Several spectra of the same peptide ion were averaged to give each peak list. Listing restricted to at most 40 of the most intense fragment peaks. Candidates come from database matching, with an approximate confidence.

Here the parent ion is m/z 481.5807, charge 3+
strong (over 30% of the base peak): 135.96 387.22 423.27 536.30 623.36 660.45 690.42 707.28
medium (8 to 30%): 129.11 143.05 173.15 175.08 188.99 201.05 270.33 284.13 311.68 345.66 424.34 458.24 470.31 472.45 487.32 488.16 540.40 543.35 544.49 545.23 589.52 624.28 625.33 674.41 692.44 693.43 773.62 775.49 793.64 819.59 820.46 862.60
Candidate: KEN[+0.9840]NYGLSITFR (confidence 0.50); alternatively KENN[+0.9840]YGLSITFR (confidence 0.45)
The peaks do not settle the modification site.
Protein match: Protein translocase subunit SecD (secD, P0AG90)
Location: 170-181
Peaks accounted for (best match):
135.96 Y immonium
175.08 y1
423.27 y3
424.34 y3 13C
487.32 b4
536.30 y4
623.36 y5
624.28 y5 13C
707.28 b6
775.49 y7-H2O

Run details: Sample species: Escherichia coli. For these spectra the fragmentation method was HCD. The fragment scans are low resolution (about ±0.5 m/z).